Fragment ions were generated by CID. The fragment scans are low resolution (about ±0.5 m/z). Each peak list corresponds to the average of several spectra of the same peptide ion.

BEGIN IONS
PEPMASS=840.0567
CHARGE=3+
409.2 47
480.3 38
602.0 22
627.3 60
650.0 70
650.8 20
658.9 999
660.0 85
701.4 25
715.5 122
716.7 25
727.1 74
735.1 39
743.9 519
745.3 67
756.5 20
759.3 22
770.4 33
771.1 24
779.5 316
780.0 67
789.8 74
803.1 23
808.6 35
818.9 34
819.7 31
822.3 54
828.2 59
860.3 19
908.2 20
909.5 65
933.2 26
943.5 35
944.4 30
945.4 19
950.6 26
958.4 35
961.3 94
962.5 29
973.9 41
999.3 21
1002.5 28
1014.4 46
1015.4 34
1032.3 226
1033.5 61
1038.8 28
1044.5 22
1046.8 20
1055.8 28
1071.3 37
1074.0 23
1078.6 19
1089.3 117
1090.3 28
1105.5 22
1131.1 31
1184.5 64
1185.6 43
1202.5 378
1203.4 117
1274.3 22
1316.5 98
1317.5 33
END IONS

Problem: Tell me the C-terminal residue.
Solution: Arginine, i.e. R.

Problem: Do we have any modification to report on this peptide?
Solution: Yes, namely oxidation on M22.

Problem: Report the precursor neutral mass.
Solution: Multiplying (m/z − 1.00728) by 3 gives a neutral mass of 2517.148 Da.

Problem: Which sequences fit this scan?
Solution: SAVNAEEFLAGLPNFDSEFASM[Oxidation]R
Probability: 0.99

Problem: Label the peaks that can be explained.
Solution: 658.9 (y11 2+) | 743.9 (y13 2+) | 1202.5 (b12) | 779.5 (y14 2+) | 1032.3 (b10) | 715.5 (y12 2+) | 1203.4 (b12 isotope) | 1089.3 (b11) | 1316.5 (y11) | 961.3 (b9) | 909.5 (y16 2+) | 1033.5 (b10 isotope) | 627.3 (y5) | 409.2 (y3) | 1014.4 (b10-H2O) | 973.9 (y17 2+) | 958.4 (y8) | 1317.5 (y11 isotope) | 1131.1 (y20 2+) | 1090.3 (b11 isotope) | 701.4 (b7) | 1074.0 (y19 2+) | 1105.5 (y9)